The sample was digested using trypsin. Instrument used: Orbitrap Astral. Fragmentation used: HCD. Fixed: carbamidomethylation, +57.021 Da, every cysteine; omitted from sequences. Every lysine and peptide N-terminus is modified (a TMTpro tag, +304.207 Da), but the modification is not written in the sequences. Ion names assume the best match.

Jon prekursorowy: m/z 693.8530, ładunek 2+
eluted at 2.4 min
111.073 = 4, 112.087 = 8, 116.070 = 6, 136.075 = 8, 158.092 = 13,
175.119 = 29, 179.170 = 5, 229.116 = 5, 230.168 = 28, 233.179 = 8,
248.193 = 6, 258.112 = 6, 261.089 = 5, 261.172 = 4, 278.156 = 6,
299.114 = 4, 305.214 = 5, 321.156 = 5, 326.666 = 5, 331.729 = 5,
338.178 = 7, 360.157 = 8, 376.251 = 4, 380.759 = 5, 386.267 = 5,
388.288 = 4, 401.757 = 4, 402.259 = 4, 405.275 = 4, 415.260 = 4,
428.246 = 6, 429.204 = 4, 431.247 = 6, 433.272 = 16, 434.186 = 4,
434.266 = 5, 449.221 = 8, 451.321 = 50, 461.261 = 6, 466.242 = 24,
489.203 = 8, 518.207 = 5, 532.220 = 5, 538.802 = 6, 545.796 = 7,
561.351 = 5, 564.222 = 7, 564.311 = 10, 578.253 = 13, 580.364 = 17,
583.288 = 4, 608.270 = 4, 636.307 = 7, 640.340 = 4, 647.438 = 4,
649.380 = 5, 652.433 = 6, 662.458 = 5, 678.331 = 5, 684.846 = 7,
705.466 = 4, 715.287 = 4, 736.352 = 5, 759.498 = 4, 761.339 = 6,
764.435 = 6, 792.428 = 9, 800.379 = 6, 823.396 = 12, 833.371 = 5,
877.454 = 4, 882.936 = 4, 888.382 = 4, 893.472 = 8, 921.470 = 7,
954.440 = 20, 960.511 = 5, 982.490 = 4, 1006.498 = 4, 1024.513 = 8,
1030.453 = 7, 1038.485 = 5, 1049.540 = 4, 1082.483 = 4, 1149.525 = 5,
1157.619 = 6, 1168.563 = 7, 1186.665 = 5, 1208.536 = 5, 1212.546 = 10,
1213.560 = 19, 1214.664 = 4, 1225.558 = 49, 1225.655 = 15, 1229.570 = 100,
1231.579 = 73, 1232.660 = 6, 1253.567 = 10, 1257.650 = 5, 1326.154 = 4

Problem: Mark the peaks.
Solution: imm(R-NH3) (112.087), imm(Y) (136.075), y1-NH3 (158.092), y1 (175.119), intact tag (305.214), y2-NH3 (321.156), y2 (338.178), internal MEV (360.157), a1 (405.275), b1 (433.272), y3-NH3 (449.221), y3 (466.242), internal MEVE (489.203), b2 (564.311), y4-NH3 (578.253), precursor-H2O(2+) (684.846), a4 (764.435), b4 (792.428), y6 (823.396), a5 (893.472), b5 (921.470), y7 (954.440), b6 (1049.540)

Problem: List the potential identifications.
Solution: QMEVEQYR [98%]

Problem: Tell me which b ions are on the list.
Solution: b1, b2, b4, b5 and b6.

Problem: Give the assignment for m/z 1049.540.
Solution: m/z 1049.540 represents b6, namely the first 6 residues (QMEVEQ), charge 1+.

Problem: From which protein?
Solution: V-type proton ATPase subunit G 2 (ATP6V1G2, O95670), residues 41 to 48.

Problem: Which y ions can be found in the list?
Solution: y1, y2, y3, y6 and y7.